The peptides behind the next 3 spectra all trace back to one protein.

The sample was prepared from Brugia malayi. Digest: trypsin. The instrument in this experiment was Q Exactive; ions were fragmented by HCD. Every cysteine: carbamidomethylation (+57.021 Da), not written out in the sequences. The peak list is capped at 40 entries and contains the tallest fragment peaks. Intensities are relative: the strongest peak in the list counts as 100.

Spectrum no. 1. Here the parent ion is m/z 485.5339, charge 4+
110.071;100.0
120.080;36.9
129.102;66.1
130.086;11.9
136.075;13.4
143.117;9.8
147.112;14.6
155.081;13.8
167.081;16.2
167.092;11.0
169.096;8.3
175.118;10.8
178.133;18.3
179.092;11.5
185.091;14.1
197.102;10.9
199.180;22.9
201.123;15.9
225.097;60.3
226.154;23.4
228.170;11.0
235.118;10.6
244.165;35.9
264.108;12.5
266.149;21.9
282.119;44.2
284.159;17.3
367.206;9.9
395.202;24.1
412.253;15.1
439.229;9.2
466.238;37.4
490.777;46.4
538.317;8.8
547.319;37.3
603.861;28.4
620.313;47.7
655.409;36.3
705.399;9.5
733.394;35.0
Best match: SHGIAPGILLTSHPSVKPK, very high
Marked peaks:
110.071: imm. H
129.102: y(1)-H2O
130.086: y(1)-NH3
147.112: y(1)
155.081: internal PG
167.081: internal PS-H2O
169.096: internal AP
185.091: internal PS
197.102: a(2)
225.097: b(2)
226.154: y(2)-H2O
228.170: internal VK
235.118: internal HP
244.165: y(2)
264.108: b(3)-H2O
266.149: internal PSV-H2O
282.119: b(3)
284.159: internal PSV
367.206: a(4)
395.202: b(4)
412.253: internal PSVK
439.229: internal LTSH
466.238: b(5)
490.777: y(9)++
538.317: y(10)-H2O++
547.319: y(10)++
603.861: y(11)++
620.313: b(7)
655.409: y(6)
705.399: a(8)
733.394: b(8)

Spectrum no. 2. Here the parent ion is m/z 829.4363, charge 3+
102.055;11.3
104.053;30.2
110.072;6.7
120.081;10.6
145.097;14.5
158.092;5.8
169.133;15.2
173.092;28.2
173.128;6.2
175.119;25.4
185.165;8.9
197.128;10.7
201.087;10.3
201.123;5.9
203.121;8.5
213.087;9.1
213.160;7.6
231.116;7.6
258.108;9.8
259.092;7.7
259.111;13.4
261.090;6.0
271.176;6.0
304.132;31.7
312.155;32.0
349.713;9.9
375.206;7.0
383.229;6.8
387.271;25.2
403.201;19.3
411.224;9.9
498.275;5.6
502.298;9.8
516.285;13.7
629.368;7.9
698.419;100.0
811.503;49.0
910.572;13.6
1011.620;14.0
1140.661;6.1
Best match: TAMVILAEGAEEMETVIPVDVLR, very high
Marked peaks:
102.055: imm. E
104.053: imm. M
145.097: a(2)
158.092: y(1)-NH3
169.133: internal PV-CO
173.092: b(2)
173.128: internal TV-CO
175.119: y(1)
185.165: internal VI-CO
197.128: internal PV
201.087: internal AE
201.123: internal TV
203.121: internal MV-CO
213.160: internal VI
231.116: internal MV
258.108: internal AEG
259.092: internal EE
261.090: internal EM
271.176: y(2)-NH3
304.132: b(3)
312.155: internal PVD
349.713: y(6)++
375.206: a(4)
387.271: y(3)
403.201: b(4)
411.224: internal PVDV
498.275: b(5)-H2O
502.298: y(4)
516.285: b(5)
629.368: b(6)
698.419: y(6)
811.503: y(7)
910.572: y(8)
1011.620: y(9)
1140.661: y(10)

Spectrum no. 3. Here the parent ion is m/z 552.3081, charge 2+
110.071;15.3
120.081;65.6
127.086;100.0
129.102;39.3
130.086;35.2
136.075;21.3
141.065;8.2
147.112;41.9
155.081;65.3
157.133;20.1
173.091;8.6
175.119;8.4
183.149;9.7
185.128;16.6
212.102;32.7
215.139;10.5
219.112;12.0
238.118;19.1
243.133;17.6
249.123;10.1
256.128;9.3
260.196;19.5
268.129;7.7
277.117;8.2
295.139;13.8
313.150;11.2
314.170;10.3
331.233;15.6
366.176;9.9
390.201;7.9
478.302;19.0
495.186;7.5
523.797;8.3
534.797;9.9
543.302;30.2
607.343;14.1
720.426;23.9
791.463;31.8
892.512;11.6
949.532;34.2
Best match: GPGTALEFALK, very high
Marked peaks:
120.081: imm. F
127.086: a(2)
129.102: y(1)-H2O
130.086: y(1)-NH3
147.112: y(1)
155.081: b(2)
157.133: internal AL-CO
173.091: internal TA
185.128: internal AL
212.102: b(3)
215.139: internal LE-CO
219.112: internal FA
238.118: internal PGT-H2O
243.133: internal LE
249.123: internal EF-CO
256.128: internal PGT
260.196: y(2)
277.117: internal EF
295.139: b(4)-H2O
313.150: b(4)
314.170: internal ALE
331.233: y(3)
366.176: b(5)-H2O
390.201: internal LEF
478.302: y(4)
523.797: y(10)++
543.302: prec-H2O++
607.343: y(5)
720.426: y(6)
791.463: y(7)
892.512: y(8)
949.532: y(9)

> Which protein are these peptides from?
D-lactate dehydratase (Bm1804, A0A0H5S602).

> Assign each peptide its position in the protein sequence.
TAMVILAEGAEEMETVIPVDVLR (39-61), SHGIAPGILLTSHPSVKPK (147-165), GPGTALEFALK (189-199).

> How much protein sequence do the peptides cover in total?
They account for 53 of the protein's 221 residues (24%).